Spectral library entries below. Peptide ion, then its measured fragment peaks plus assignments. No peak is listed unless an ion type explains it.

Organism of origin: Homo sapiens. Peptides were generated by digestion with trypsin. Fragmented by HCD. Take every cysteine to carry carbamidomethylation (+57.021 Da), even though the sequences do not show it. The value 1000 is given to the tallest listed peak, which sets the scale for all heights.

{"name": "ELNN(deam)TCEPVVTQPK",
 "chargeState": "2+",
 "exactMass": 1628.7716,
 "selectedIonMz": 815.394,
 "peak_list": [[102.055, 91, "a1"], [129.103, 163, "y1-H2O"], [130.087, 45, "y1-NH3"], [147.113, 186, "y1"], [197.128, 273, "internal PV"], [201.124, 58, "internal VT"], [202.083, 43, "internal NN(deam)-CO"], [215.139, 415, "a2"], [225.124, 151, "b2-H2O"], [226.156, 112, "y2-H2O"], [228.134, 179, "internal LN"], [230.077, 229, "internal NN(deam)"], [243.135, 110, "b2"], [244.165, 658, "y2"], [262.087, 49, "internal TC"], [296.197, 54, "internal PVV"], [313.116, 96, "internal NN(deam)T-H2O"], [331.126, 57, "internal NN(deam)T"], [354.215, 55, "y3-H2O"], [355.198, 98, "y3-NH3"], [372.224, 57, "y3"], [454.198, 109, "b4-H2O"], [473.272, 376, "y4"], [525.307, 106, "internal PVVTQ"], [555.241, 267, "b5-H2O"], [572.340, 225, "y5"], [768.461, 1000, "y7"], [879.502, 94, "y8-H2O"], [897.507, 302, "y8"], [1057.539, 320, "y9"], [1158.595, 260, "y10"], [1273.615, 55, "y11"], [1387.651, 113, "y12"], [1388.661, 152, "y12 isotope"]]}
Probability correct: 85%
Runners-up: ELN(deam)NTCEPVVTQPK, probability 15%

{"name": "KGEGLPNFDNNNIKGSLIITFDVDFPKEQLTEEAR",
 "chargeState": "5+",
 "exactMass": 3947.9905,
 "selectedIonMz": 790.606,
 "peak_list": [[120.081, 943, "F immonium"], [175.119, 134, "y1"], [187.108, 98, "internal DV-CO"], [187.144, 97, "internal IT-CO"], [197.129, 126, "internal IT-H2O"], [215.103, 96, "internal DV"], [215.138, 195, "internal IT"], [221.128, 477, "internal TF-CO"], [226.155, 144, "internal PK"], [235.107, 109, "internal FD-CO"], [245.129, 103, "internal FP"], [246.156, 470, "y2"], [249.124, 271, "internal TF"], [263.103, 232, "internal FD"], [330.129, 121, "internal DVD"], [364.150, 524, "internal TFD"], [375.200, 235, "y3"], [386.239, 112, "internal IKGS"], [467.261, 104, "b5-H2O"], [477.235, 120, "internal ITFD"], [483.254, 57, "internal PKEQ"], [485.272, 1000, "b5"], [504.240, 438, "y4"], [596.343, 101, "internal PKEQL"], [600.818, 303, "y10^2"], [605.289, 854, "y5"], [674.349, 276, "y11^2"], [696.369, 156, "b7"], [718.374, 225, "y6"], [731.863, 480, "y12^2"], [781.399, 502, "y13^2"], [838.909, 553, "y14^2"], [843.428, 174, "b8"], [846.428, 139, "y7"], [890.952, 122, "b17-H2O^2"], [899.958, 180, "b17^2"], [900.459, 258, "b17^2 isotope"], [912.448, 376, "y15^2"], [947.994, 126, "b18-NH3^2"], [956.496, 498, "b18^2"], [958.462, 179, "b9"], [962.970, 327, "y16^2"], [963.467, 422, "y16^2 isotope"], [975.482, 161, "y8"], [1013.043, 214, "b19^2"], [1013.545, 349, "b19^2 isotope"], [1019.504, 56, "y17^2"], [1054.561, 53, "b20-H2O^2"], [1200.636, 203, "y10"], [1413.681, 241, "b13"]]}
Probability correct: 99%

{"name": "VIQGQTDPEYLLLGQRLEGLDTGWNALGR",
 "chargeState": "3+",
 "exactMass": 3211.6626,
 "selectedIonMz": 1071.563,
 "peak_list": [[136.075, 80, "Y immonium"], [175.118, 122, "y1"], [185.164, 669, "a2"], [213.159, 248, "b2"], [242.149, 146, "internal ALG"], [314.144, 153, "internal QGQ"], [341.217, 193, "b3"], [390.163, 93, "internal PEY"], [398.237, 81, "b4"], [871.945, 194, "y16^2"], [872.446, 315, "y16^2 isotope"], [874.448, 482, "y8"], [928.487, 127, "y17^2"], [928.988, 274, "y17^2 isotope"], [985.028, 132, "y18^2"], [985.530, 270, "y18^2 isotope"], [1041.572, 86, "y19^2"], [1123.104, 138, "y20^2"], [1123.602, 360, "y20^2 isotope"], [1159.579, 137, "y11"], [1227.643, 121, "y22-NH3^2"], [1236.149, 1000, "y22^2"], [1293.660, 163, "y23^2"], [1344.185, 161, "y24^2"], [1399.710, 74, "y25-NH3^2"], [1428.220, 118, "y26-NH3^2"], [1436.724, 174, "y26^2"], [1492.250, 80, "y27-NH3^2"]]}
Probability correct: 99%

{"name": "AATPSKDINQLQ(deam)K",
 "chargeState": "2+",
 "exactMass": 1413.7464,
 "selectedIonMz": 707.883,
 "peak_list": [[115.087, 32, "a2"], [129.103, 168, "y1-H2O"], [130.087, 42, "y1-NH3"], [143.082, 148, "b2"], [147.113, 144, "y1"], [171.113, 38, "internal TP-CO"], [173.092, 23, "internal AT"], [199.108, 131, "internal TP"], [216.135, 33, "a3"], [226.122, 19, "b3-H2O"], [244.130, 245, "b3"], [258.146, 108, "y2-H2O"], [276.157, 129, "y2"], [313.188, 97, "internal PSK"], [389.243, 99, "y3"], [428.216, 49, "b5"], [494.276, 49, "y8^2"], [537.795, 45, "y9^2"], [577.316, 51, "y10-H2O^2"], [586.322, 1000, "y10^2"], [627.840, 140, "y11-H2O^2"], [631.346, 55, "y5"], [636.848, 320, "y11^2"], [672.356, 41, "y12^2"], [698.882, 273, "parent-H2O^2"], [699.375, 330, "parent-NH3^2"], [744.426, 50, "y6"], [859.454, 207, "y7"], [987.552, 100, "y8"], [1008.511, 35, "b10-H2O"], [1026.523, 80, "b10"], [1074.581, 178, "y9"], [1139.608, 41, "b11"], [1171.633, 470, "y10"], [1268.636, 33, "b12"]]}
Probability correct: 99%